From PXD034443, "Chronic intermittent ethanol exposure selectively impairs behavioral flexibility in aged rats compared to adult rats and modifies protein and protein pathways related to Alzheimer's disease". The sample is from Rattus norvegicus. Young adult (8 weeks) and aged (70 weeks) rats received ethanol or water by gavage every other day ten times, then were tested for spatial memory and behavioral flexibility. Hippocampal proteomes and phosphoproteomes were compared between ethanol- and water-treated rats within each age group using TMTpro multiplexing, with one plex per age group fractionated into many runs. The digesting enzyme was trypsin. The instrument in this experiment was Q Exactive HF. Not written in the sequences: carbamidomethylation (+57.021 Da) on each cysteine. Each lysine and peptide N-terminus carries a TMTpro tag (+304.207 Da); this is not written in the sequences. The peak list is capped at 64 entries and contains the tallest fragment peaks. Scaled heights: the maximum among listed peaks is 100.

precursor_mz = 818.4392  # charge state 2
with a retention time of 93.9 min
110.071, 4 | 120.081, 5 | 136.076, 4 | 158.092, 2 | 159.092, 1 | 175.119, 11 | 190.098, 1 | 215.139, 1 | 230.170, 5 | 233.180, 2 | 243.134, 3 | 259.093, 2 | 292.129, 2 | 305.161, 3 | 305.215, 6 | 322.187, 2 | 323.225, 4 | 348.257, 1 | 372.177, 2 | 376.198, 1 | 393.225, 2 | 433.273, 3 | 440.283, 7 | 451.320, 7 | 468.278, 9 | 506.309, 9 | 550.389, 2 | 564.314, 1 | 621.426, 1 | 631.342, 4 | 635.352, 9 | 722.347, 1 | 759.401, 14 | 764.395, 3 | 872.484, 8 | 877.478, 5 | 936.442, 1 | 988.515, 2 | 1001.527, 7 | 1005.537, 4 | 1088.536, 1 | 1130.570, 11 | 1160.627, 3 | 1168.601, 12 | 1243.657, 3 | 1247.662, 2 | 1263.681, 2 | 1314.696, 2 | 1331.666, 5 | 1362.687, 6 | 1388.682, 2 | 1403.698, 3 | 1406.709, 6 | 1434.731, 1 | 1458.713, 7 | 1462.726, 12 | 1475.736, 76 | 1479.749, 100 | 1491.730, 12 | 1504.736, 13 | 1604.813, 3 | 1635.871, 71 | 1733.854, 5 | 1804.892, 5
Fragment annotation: 175.12 [y1]; 322.19 [y2]; 393.23 [y3]; 506.31 [y4]; 635.35 [y5]; 764.40 [y6]; 877.48 [y7]; 1005.54 [y8]; 1168.60 [y9]; 468.28 [b1]; 631.34 [b2]; 759.40 [b3]; 872.48 [b4]; 1001.53 [b5]; 1130.57 [b6]; 1243.66 [b7]; 1314.70 [b8]; 158.09 [y1-NH3]; 305.16 [y2-NH3]; 376.20 [y3-NH3]; 988.52 [y8-NH3]; 440.28 [a1]; 1635.87 [p]; 372.18 [int. LEE]; 120.08 [immonium F]; 136.08 [immonium Y]; 305.22 [whole tag]
Candidate sequences:
1. YYQLEELAFR - very high, 99%
Theoretical neutral mass: 1634.8629 Da; Precursor error: +0.6 ppm; Cleavages seen: 9 of 9; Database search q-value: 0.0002; Taxon: Rattus norvegicus; Order not fixed by the main ion series: none